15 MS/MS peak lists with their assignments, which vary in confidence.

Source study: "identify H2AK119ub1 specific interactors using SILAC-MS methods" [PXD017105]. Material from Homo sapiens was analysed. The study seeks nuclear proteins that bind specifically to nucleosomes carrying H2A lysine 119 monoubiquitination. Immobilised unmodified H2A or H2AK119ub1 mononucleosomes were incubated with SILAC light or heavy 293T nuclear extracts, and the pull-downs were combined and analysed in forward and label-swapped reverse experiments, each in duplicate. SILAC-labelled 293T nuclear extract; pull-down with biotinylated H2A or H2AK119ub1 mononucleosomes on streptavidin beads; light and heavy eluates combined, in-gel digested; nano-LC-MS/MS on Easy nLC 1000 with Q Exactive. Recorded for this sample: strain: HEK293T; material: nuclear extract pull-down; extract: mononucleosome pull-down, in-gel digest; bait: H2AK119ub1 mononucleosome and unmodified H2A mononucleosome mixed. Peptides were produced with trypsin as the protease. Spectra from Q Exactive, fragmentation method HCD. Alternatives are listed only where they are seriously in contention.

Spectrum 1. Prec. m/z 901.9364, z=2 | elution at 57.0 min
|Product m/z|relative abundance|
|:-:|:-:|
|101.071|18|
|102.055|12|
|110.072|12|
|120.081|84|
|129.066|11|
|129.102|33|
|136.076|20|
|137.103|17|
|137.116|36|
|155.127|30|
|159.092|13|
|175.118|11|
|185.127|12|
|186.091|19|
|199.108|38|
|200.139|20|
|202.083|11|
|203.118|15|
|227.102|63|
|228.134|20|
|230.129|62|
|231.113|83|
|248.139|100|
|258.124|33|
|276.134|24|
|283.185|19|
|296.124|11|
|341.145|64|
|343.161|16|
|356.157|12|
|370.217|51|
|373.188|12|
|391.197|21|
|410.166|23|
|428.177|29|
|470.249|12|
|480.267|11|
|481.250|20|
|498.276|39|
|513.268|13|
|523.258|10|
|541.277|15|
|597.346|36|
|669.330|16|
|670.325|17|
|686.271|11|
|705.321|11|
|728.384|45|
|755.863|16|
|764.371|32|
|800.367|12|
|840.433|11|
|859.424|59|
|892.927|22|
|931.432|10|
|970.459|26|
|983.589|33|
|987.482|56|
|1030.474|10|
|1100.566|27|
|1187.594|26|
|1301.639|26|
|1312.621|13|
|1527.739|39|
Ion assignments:
101.071: a1
102.055: immonium E
120.081: immonium F
129.066: internal GA
137.116: y1-H2O
155.127: y1
199.108: internal PE-CO
200.139: internal VQ-CO
202.083: internal NS
227.102: internal PE
228.134: internal VQ
248.139: a2
258.124: b2-H2O
276.134: b2
283.185: y3
341.145: internal PEN
356.157: b3-NH3
370.217: y4
373.188: b3
428.177: internal PENS
480.267: y5-H2O
481.250: y5-NH3
498.276: y5
597.346: y6
686.271: b6-NH3
728.384: y7
755.863: y14-NH3^2
764.371: y14^2
859.424: y8
892.927: parent-H2O^2
970.459: y9-NH3
987.482: y9
1100.566: y10
1187.594: y11
1301.639: y12
1527.739: y14
Proposed sequence: QFPENSLQMMVQSGAK[+8.0142], 99%
Theoretical neutral mass: 1801.8582 Da; Cleavages seen: 13 of 15; Order taken from the database: Q1-F2, G14-A15

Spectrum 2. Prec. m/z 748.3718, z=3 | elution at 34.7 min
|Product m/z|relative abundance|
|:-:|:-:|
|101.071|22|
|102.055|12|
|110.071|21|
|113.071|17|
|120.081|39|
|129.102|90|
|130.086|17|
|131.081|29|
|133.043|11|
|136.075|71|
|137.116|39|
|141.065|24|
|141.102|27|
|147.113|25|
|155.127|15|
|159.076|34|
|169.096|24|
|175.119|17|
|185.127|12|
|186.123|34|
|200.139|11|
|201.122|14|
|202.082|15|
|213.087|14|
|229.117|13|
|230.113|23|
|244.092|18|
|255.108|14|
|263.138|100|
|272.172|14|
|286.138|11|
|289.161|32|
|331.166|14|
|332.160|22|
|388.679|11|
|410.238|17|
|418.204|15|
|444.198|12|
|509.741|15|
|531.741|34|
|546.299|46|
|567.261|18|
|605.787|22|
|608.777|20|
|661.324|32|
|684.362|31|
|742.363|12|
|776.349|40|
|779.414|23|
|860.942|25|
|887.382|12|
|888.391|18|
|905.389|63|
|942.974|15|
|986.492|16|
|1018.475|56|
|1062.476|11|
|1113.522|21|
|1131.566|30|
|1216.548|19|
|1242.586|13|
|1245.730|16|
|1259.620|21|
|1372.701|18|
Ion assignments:
101.071: immonium Q
102.055: immonium E
131.081: a2
136.075: immonium Y
141.065: b2-H2O
159.076: b2
175.119: y1
202.082: internal NS
244.092: internal EN
255.108: b3-H2O
289.161: y2
331.166: y5^2
388.679: y6^2
418.204: y3
444.198: y7-H2O^2
509.741: y8^2
546.299: y4
661.324: y5
742.363: parent-H2O^3
776.349: y6
779.414: y12^2
860.942: y13^2
887.382: y7-H2O
905.389: y7
1018.475: y8
1131.566: y9
1242.586: y10-NH3
1259.620: y10
1372.701: y11
Proposed sequence: GTNSYYK[+57.0215]LQLLEDDKENR, 90%
Theoretical neutral mass: 2242.0866 Da; Cleavages seen: 14 of 17; Order taken from the database: G1-T2, N3-Y5

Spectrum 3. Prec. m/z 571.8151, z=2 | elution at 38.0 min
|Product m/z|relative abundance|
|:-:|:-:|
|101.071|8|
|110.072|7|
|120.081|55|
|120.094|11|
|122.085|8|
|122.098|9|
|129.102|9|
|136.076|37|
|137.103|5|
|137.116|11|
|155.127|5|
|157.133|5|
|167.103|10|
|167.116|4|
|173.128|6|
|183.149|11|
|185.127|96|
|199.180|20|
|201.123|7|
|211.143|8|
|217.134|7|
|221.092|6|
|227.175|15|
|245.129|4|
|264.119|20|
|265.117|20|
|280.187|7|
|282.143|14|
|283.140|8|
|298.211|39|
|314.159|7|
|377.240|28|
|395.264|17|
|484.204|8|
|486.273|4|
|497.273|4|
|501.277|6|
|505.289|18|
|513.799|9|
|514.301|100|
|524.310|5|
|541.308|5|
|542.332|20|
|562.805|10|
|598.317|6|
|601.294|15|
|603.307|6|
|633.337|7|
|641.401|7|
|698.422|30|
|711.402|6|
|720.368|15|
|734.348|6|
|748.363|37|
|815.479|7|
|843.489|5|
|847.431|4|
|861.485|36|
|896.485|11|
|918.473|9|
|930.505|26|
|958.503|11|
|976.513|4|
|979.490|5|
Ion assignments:
120.081: immonium F
136.076: immonium Y
167.116: y1-H2O
183.149: internal PL-CO
185.127: y1
211.143: internal PL
217.134: internal FP-CO
221.092: internal YG
245.129: internal FP
265.117: b2-NH3
282.143: b2
298.211: y2
395.264: y3
514.301: y8^2
542.332: y4
562.805: parent-H2O^2
601.294: b5
641.401: y5
698.422: y6
720.368: a6
748.363: b6
861.485: y7
930.505: a8
958.503: b8
Proposed sequence: DR[+10.0083]YGVFPLR[+10.0083], 99%
Theoretical neutral mass: 1141.6147 Da; Cleavages seen: 8 of 8; Order taken from the database: none

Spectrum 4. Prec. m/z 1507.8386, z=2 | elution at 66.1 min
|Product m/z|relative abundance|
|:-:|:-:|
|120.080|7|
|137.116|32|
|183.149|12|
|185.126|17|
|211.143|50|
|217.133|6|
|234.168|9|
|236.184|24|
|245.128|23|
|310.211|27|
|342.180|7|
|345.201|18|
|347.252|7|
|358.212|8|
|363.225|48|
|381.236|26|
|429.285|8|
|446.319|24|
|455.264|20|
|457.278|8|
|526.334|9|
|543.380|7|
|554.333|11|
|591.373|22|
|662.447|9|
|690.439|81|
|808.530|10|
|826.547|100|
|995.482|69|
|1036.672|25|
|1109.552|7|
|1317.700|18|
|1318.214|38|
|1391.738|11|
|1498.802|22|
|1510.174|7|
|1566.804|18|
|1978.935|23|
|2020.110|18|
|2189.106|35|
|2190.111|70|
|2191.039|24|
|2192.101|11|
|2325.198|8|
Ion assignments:
120.080: immonium F
183.149: internal PL-CO
185.126: y1
211.143: internal PL
217.133: internal PF-CO
234.168: b2
236.184: internal VK[+8.0142]
245.128: internal PF
310.211: internal PLV
342.180: internal PFP
347.252: internal K[+8.0142]PL
358.212: internal FPL
363.225: b3-H2O
381.236: b3
446.319: internal PLVK[+8.0142]
455.264: internal PFPL
457.278: internal FPLV
554.333: internal PFPLV
591.373: b5
662.447: a6
690.439: b6
808.530: b7-H2O
826.547: b7
995.482: y8
1036.672: b9
1317.700: y23^2
1498.802: parent-H2O^2
1566.804: y13
1978.935: y17
2189.106: y19
2190.111: y19 iso1
2325.198: y20
Proposed sequence: K[+8.0142]PFPLVK[+8.0142]PLPGEEPLFTIPHTQEAFR[+10.0083], 90%
Theoretical neutral mass: 3013.6640 Da; Cleavages seen: 9 of 25; Order taken from the database: K1-P2, P4-L5, P8-L9, P10-E13, P14-I18, P19-F25

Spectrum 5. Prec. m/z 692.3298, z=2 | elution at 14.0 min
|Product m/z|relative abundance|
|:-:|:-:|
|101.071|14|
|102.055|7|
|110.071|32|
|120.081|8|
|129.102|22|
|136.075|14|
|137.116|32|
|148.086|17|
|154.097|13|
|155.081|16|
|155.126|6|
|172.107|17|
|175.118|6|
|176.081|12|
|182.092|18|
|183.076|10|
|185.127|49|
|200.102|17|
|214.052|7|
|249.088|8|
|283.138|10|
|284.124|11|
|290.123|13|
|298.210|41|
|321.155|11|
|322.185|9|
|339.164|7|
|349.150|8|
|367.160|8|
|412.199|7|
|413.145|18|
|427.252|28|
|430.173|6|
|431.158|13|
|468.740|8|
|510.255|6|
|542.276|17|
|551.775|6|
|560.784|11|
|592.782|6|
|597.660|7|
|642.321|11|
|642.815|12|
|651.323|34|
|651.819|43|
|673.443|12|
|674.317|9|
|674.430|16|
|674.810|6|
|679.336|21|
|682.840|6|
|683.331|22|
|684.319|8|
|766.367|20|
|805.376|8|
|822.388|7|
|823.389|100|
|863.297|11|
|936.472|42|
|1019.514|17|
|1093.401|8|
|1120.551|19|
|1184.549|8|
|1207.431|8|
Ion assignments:
101.071: a1
102.055: immonium E
110.071: immonium H
172.107: a2
182.092: b2-H2O
183.076: b2-NH3
185.127: y1
200.102: b2
249.088: internal TM[+15.9949]
283.138: b3-H2O
284.124: b3-NH3
298.210: y2
412.199: y7^2
427.252: y3
430.173: b4-H2O
431.158: b4-NH3
468.740: y8^2
542.276: y4
560.784: y10-CH4SO^2
592.782: y10^2
679.336: y5
766.367: y6
805.376: y7-H2O
823.389: y7
936.472: y8
1019.514: y9-CH4SO
1120.551: y10-CH4SO
1184.549: y10
Proposed sequence: QATM[+15.9949]LGSHDELR[+10.0083], 99%
Theoretical neutral mass: 1382.6488 Da; Cleavages seen: 9 of 11; Order taken from the database: Q1-A2, T3-M4

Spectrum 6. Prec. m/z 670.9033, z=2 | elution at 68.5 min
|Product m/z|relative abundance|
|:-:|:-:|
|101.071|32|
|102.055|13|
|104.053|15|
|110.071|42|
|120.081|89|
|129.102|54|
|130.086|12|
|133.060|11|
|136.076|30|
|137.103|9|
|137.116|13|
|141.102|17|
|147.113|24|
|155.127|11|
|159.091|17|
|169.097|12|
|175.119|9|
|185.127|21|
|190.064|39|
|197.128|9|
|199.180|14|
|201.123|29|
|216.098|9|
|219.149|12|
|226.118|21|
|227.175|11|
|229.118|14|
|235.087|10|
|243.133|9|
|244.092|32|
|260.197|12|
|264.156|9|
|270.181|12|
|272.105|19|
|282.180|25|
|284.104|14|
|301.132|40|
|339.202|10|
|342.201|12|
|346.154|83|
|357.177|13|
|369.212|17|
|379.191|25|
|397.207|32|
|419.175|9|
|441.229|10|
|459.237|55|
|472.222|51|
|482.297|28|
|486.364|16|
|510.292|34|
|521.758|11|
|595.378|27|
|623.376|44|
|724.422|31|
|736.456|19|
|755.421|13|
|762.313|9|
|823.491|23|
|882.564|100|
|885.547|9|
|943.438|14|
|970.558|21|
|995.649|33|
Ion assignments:
129.102: y1-H2O
130.086: y1-NH3
147.113: y1
190.064: a1
260.197: y2
282.180: internal IPA
342.201: internal LDL
346.154: b2
397.207: internal PALD
441.229: b3-H2O
459.237: b3
486.364: y4
510.292: internal PALDL
623.376: internal PALDLL
882.564: y8
995.649: y9
Proposed sequence: [+57.0215]-C[+57.0215]KIPALDLLIK, 55%; else C[+57.0215]K[+57.0215]IPALDLLIK, 15%; else something unlisted, 30%

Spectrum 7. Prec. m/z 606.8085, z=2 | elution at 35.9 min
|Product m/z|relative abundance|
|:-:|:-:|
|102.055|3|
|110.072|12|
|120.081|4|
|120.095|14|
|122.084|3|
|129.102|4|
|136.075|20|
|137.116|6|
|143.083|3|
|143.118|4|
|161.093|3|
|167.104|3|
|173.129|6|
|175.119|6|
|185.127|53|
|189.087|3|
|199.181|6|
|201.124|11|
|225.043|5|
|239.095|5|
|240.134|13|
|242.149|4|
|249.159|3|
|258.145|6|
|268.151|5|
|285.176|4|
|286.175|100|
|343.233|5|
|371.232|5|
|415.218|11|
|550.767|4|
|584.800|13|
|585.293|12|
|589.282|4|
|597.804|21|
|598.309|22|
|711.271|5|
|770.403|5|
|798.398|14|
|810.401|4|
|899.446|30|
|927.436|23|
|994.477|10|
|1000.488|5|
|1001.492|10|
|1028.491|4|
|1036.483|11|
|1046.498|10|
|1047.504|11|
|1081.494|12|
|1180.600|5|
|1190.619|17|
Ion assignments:
102.055: immonium E
185.127: b2
286.175: b3
415.218: b4
597.804: parent-H2O^2
598.309: y6
798.398: y8
927.436: y9
1000.488: a11
1028.491: b11
1081.494: y11-H2O
Proposed sequence: LATEAEGTTGPR[+10.0083], 25%; else something unlisted, 75%

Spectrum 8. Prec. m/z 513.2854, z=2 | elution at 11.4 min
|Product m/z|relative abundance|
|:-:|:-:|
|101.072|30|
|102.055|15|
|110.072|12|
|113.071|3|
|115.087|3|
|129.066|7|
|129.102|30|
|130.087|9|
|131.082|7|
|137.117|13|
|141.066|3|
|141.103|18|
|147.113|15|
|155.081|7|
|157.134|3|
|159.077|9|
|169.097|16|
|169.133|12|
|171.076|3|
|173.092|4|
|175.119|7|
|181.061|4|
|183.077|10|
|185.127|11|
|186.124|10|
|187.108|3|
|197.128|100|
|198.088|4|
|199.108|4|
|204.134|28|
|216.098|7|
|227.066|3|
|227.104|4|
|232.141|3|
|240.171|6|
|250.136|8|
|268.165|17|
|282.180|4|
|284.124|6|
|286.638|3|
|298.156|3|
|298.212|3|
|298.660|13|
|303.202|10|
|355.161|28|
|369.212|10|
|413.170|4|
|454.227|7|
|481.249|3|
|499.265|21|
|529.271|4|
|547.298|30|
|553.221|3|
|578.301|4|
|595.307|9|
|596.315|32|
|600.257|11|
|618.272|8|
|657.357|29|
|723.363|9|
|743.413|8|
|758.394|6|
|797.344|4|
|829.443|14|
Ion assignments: nothing assigned
Proposed sequence: unassigned

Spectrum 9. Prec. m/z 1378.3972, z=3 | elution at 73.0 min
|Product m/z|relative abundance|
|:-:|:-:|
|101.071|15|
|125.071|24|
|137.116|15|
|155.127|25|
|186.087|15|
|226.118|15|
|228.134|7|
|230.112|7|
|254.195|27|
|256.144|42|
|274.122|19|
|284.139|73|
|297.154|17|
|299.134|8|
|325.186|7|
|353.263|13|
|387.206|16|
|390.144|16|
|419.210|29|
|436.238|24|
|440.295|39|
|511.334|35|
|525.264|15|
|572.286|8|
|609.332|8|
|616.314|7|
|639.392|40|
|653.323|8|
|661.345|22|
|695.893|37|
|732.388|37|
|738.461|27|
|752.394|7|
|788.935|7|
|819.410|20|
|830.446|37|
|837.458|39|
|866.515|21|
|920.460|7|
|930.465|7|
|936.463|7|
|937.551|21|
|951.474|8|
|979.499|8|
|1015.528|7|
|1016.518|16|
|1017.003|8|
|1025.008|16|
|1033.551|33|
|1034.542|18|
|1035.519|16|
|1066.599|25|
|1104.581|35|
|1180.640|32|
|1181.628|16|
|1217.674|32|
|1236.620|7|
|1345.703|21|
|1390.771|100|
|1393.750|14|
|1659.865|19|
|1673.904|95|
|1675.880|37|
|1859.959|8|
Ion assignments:
101.071: immonium Q
137.116: y1-H2O
155.127: y1
186.087: internal GQ
226.118: internal PQ
228.134: internal NI
230.112: internal TQ
254.195: y2
256.144: internal PW-CO
274.122: internal C[+57.0215]L
284.139: internal PW
297.154: internal PQA
325.186: internal PLN
353.263: y3
387.206: internal C[+57.0215]LL
390.144: internal TQC[+57.0215]
419.210: b5-NH3
436.238: b5
440.295: y4
511.334: y5
525.264: internal PLNEA
609.332: b13^2
639.392: y6
653.323: internal PLNEAQ
661.345: b7
695.893: y13^2
732.388: b8
738.461: y7
788.935: y14^2
819.410: b9
830.446: b17^2
837.458: y15^2
866.515: y8
920.460: b10
937.551: y9
1015.528: b11-H2O
1016.518: b11-NH3
1025.008: b20^2
1033.551: b11
1066.599: y10
1104.581: b12
1180.640: y11
1217.674: b13
1390.771: y13
1659.865: b17
1673.904: y15
Proposed sequence: K[+8.0142]GAGNPQASTLALQSNITQC[+57.0215]LLGQPWPLNEAQVQASVVK[+8.0142], 99%
Theoretical neutral mass: 4132.1710 Da; Cleavages seen: 24 of 38; Order taken from the database: K1-N5, P6-Q7, Q14-I17, T18-C20, L21-Q24, P27-L28

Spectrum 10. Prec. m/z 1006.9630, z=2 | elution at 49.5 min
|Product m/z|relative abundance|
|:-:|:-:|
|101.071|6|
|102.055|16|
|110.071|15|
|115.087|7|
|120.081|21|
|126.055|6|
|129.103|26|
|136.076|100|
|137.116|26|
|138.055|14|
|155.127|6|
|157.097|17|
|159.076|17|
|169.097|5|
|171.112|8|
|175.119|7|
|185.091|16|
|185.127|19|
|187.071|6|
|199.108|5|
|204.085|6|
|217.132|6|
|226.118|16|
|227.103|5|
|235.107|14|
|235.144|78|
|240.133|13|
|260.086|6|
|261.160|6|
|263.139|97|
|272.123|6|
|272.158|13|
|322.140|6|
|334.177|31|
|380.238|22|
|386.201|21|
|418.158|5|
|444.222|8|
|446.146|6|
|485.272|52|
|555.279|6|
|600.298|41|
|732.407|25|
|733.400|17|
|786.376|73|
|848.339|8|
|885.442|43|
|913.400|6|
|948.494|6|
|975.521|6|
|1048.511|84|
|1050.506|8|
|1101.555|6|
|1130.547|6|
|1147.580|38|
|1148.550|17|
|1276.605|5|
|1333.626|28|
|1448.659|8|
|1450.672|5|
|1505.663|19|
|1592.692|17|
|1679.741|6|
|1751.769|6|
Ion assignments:
102.055: immonium E
136.076: immonium Y
159.076: internal AS
185.127: y1
187.071: internal GE
235.107: internal YA
235.144: a2
260.086: internal SGD
263.139: b2
272.158: y2
322.140: internal YAS
334.177: b3
386.201: y3
485.272: y4
600.298: y5
786.376: y6
848.339: b9-H2O
885.442: y7
1048.511: y8
1130.547: y9-NH3
1147.580: y9
1276.605: y10
1333.626: y11
1448.659: y12
1505.663: y13
1592.692: y14
1679.741: y15
Proposed sequence: VYASSGDGEVYVWDVNSR[+10.0083], 99%
Theoretical neutral mass: 2011.9151 Da; Cleavages seen: 16 of 17; Order taken from the database: V1-Y2

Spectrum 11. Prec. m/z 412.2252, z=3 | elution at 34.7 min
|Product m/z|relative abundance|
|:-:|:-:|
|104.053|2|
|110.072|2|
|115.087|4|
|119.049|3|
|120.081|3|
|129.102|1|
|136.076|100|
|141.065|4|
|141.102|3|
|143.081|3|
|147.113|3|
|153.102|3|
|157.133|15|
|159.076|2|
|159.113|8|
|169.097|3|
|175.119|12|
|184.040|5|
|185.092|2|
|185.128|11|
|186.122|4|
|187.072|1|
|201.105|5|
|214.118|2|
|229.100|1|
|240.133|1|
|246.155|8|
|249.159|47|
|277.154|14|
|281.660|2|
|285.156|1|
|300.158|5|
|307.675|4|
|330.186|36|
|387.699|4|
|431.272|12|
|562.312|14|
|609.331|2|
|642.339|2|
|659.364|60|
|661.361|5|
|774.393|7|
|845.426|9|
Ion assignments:
104.053: immonium M
136.076: immonium Y
157.133: internal LA-CO
159.076: internal AD-CO
175.119: y1
185.128: internal LA
187.072: internal AD
201.105: internal PM-CO
229.100: internal PM
246.155: y2
249.159: a2
277.154: b2
281.660: y4^2
330.186: y5^2
387.699: y6^2
431.272: y3
562.312: y4
642.339: y5-NH3
659.364: y5
774.393: y6
845.426: y7
Proposed sequence: LYLADPMK[+57.0215]AR, 75%; else something unlisted, 25%

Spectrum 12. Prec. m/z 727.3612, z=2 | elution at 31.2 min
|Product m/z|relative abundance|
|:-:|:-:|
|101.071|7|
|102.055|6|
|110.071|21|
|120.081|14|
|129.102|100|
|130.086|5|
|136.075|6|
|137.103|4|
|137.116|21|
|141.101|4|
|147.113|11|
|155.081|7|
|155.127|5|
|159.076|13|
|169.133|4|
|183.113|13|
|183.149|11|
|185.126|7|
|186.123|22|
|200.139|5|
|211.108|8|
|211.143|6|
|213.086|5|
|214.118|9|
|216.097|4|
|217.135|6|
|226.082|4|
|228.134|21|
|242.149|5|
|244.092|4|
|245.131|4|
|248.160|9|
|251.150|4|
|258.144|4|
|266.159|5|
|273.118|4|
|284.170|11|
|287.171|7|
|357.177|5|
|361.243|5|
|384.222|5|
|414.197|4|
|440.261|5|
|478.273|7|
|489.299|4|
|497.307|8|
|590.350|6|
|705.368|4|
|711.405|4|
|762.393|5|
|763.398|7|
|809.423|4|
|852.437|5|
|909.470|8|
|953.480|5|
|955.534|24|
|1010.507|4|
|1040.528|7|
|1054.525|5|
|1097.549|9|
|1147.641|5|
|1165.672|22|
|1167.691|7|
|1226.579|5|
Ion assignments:
101.071: immonium Q
102.055: immonium E
120.081: immonium F
129.102: y1-H2O
130.086: y1-NH3
147.113: y1
200.139: a2
211.108: b2-NH3
228.134: b2
248.160: y2
357.177: b3
361.243: y3
489.299: y4
590.350: y5
762.393: y6
909.470: y7
1010.507: y8
1097.549: y9
1226.579: y10
Proposed sequence: LNESTFD[+57.0215]TQITK, 60%; else LNE[+57.0215]STFDTQITK, 10%; else something unlisted, 30%

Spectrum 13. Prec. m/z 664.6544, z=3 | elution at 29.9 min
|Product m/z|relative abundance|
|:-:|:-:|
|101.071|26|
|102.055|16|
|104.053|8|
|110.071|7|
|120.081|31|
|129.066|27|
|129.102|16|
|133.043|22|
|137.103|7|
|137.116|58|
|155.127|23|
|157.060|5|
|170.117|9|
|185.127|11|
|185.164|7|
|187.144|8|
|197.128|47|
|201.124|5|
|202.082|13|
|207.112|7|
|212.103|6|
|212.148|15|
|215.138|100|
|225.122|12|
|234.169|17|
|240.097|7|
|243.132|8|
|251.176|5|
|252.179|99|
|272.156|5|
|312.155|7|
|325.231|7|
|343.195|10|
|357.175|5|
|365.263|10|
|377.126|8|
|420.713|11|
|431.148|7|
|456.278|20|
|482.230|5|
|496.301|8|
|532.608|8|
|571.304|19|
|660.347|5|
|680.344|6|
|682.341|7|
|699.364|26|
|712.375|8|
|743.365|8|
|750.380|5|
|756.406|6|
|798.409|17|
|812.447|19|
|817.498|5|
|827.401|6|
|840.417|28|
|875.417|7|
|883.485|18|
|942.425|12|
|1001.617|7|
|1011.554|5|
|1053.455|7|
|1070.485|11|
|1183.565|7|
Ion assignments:
101.071: immonium Q
102.055: a1
104.053: immonium M
137.116: y1-H2O
155.127: y1
215.138: a2
225.122: b2-H2O
234.169: y2-H2O
243.132: b2
252.179: y2
312.155: b3-H2O
357.175: internal LQD
365.263: y3
431.148: internal SNND
496.301: y4
660.347: y11^2
712.375: y6
827.401: y7
875.417: y15^2
942.425: y8
1053.455: y9-NH3
1070.485: y9
1183.565: y10
Proposed sequence: EISNNDK[+8.0142]LQDDSEMLPK[+8.0142], 99%
Theoretical neutral mass: 1990.9488 Da; Cleavages seen: 11 of 16; Order taken from the database: E1-I2, S3-D6, S12-E13

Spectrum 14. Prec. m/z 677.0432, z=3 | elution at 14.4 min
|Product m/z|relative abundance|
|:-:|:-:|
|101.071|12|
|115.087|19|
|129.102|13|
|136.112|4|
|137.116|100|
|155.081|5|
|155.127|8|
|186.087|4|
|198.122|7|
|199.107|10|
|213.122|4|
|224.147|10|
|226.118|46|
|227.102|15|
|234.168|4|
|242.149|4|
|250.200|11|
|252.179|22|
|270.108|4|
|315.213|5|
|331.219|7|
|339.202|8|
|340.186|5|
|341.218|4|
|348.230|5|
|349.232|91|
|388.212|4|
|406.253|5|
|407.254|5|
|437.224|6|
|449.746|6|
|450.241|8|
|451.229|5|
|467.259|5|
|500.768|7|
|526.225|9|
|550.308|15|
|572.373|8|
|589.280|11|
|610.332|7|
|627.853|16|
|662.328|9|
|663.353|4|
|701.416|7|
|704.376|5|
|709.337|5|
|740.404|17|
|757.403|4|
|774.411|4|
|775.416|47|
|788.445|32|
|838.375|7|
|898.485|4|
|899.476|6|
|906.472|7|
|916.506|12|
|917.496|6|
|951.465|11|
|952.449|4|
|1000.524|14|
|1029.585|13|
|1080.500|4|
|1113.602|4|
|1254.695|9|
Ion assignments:
101.071: immonium Q
137.116: y1-H2O
155.081: internal PG
155.127: y1
186.087: internal GQ
198.122: internal PQ-CO
224.147: internal SK[+8.0142]
226.118: internal PQ
234.168: y2-H2O
242.149: internal QL
250.200: b2
252.179: y2
270.108: internal DPG
331.219: y3-H2O
339.202: internal PQL
349.232: y3
388.212: b8^2
437.224: internal K[+8.0142]GQD
449.746: y8-H2O^2
450.241: y8-NH3^2
451.229: internal PGAPQ
467.259: internal PQLQ
500.768: b10^2
550.308: b5
572.373: y5
627.853: y11^2
701.416: y6
704.376: b7
740.404: y14^2
757.403: b8-H2O
775.416: b8
788.445: y7
898.485: y8-H2O
899.476: y8-NH3
916.506: y8
1000.524: b10
1029.585: y9
1113.602: b11
1254.695: y11
Proposed sequence: LK[+8.0142]GQDPGAPQLQSESK[+8.0142]PPK[+8.0142], 99%
Theoretical neutral mass: 2028.1066 Da; Cleavages seen: 12 of 18; Order taken from the database: L1-K2, G3-D5, P6-G7, P9-Q10, S15-K16

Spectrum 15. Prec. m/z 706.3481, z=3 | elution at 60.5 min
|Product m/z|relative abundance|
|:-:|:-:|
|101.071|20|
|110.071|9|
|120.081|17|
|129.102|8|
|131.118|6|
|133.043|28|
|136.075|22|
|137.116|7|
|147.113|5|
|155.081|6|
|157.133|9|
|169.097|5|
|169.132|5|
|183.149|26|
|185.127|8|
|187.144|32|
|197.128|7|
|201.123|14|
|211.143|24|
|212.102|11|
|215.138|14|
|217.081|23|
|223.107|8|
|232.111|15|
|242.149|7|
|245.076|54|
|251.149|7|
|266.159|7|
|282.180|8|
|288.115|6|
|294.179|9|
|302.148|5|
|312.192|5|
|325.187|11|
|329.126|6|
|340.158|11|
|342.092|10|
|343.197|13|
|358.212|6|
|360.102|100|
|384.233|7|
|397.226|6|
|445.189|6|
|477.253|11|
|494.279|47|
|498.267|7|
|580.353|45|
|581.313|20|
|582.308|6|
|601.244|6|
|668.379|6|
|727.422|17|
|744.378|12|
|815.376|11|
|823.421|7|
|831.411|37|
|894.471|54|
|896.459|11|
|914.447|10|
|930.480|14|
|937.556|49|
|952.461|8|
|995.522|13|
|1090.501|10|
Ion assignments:
101.071: immonium Q
133.043: immonium C(cam)
136.075: immonium Y
137.116: y1-H2O
187.144: a2
197.128: b2-H2O
215.138: b2
266.159: y2-NH3
325.187: b3-H2O
342.092: internal DED-H2O
343.197: b3
360.102: internal DED
397.226: y3
477.253: y4-NH3
494.279: y4
581.313: y5
744.378: y6
815.376: b7
831.411: y7
914.447: b8
930.480: y8
1090.501: y9
Proposed sequence: TLQLDEDVLC[+57.0215]VSYSPNQK[+8.0142], 99%
Theoretical neutral mass: 2116.0238 Da; Cleavages seen: 11 of 17; Order taken from the database: T1-L2, L4-D7, N16-K18